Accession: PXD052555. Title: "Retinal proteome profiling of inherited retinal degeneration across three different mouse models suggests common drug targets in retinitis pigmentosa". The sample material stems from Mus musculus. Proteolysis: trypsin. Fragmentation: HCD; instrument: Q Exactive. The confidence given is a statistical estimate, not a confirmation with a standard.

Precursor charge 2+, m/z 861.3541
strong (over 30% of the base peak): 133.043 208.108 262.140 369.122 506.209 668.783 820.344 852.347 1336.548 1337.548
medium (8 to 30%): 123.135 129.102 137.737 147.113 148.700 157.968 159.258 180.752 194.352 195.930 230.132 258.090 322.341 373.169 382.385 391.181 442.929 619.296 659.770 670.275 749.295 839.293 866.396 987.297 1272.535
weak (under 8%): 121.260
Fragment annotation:
147.11  y1 +K
262.14  y2 +D
391.18  y3 +E
506.21  y4 +D
619.30  y5 +I
1336.55  y12
668.78  y12(2+)
129.10  y1-18
373.17  y3-18
659.77  y12-18(2+)
208.11  b2-18
369.12  b3-17
839.29  b8-18
852.35  precursor-18(2+)
258.09  int. PC(cam)
133.04  Imm-C(cam)
1337.55  y12+i
Match: QPC(cam)PSDGDM(ox)VIDEDK
How sure: 90%
Other candidates: nothing close
Mods: carbamidomethylation on C3 and oxidation on M9
Formula: C68H108N18O30S2
Precursor error: +0.9 ppm
Backbone bonds with an ion: 6 of 14
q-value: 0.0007
Protein's organism: Mus musculus
Observed mass: 1720.694 Da
Order taken from the database: Q1-C3, P4-V10